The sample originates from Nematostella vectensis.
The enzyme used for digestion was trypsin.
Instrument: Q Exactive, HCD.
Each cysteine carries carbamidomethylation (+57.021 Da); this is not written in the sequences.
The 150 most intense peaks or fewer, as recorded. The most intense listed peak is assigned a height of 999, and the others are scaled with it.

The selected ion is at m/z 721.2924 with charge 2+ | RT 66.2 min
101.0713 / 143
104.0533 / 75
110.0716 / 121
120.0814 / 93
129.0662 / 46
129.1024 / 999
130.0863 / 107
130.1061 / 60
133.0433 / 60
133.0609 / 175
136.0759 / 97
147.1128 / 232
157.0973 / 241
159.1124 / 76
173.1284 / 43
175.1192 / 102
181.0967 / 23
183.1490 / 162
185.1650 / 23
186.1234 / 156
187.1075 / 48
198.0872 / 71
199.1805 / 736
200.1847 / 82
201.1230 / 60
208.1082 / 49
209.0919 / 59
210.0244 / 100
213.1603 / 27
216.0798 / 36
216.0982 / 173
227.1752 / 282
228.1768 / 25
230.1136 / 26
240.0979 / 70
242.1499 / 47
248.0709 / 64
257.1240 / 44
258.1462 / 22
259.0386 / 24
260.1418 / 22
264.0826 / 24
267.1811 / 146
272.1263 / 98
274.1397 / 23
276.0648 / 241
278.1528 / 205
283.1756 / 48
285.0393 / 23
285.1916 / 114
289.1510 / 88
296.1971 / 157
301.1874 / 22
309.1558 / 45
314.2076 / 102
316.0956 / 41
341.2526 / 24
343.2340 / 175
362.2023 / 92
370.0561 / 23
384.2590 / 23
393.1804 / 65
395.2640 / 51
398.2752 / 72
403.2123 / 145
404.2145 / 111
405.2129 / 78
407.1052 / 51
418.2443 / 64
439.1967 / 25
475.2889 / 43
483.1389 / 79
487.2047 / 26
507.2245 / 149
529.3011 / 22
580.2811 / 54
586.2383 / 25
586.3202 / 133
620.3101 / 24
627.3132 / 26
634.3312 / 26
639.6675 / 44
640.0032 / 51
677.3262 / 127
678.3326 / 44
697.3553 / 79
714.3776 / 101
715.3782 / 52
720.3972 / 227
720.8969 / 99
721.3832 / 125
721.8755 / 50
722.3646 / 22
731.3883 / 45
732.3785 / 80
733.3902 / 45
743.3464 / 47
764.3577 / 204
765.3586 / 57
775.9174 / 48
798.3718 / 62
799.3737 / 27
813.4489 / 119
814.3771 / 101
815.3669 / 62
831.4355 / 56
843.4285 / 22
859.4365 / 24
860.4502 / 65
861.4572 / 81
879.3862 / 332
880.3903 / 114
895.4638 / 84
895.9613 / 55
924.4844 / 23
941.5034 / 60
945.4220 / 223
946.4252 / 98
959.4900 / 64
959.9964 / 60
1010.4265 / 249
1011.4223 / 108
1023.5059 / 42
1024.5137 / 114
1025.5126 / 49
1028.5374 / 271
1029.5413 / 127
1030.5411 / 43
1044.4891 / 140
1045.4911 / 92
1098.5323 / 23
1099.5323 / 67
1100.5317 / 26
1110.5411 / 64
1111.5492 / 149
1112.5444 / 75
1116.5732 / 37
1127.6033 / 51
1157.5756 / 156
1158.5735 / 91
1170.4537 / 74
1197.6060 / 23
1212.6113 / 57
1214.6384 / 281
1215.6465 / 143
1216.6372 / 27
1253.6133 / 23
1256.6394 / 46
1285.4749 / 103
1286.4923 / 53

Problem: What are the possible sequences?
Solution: GVDCMDSGINDMK
Reliability: 0.99

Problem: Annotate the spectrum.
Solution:
m/z 104.0533: imm(M)
m/z 129.1024: a2+
m/z 130.0863: y1-NH3+
m/z 130.1061: a2+ isotope
m/z 133.0433: imm(C(cam))
m/z 147.1128: y1+
m/z 157.0973: b2+
m/z 258.1462: internal SGI
m/z 260.1418: y2-H2O+
m/z 272.1263: b3+
m/z 278.1528: y2+
m/z 393.1804: y3+
m/z 407.1052: internal DCM
m/z 507.2245: y4+
m/z 620.3101: y5+
m/z 677.3262: y6+
m/z 678.3326: y6+ isotope
m/z 764.3577: y7+
m/z 765.3586: y7+ isotope
m/z 879.3862: y8+
m/z 880.3903: y8+ isotope
m/z 1010.4265: y9+
m/z 1011.4223: y9+ isotope
m/z 1170.4537: y10+
m/z 1285.4749: y11+

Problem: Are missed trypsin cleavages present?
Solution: Missed cleavages: none.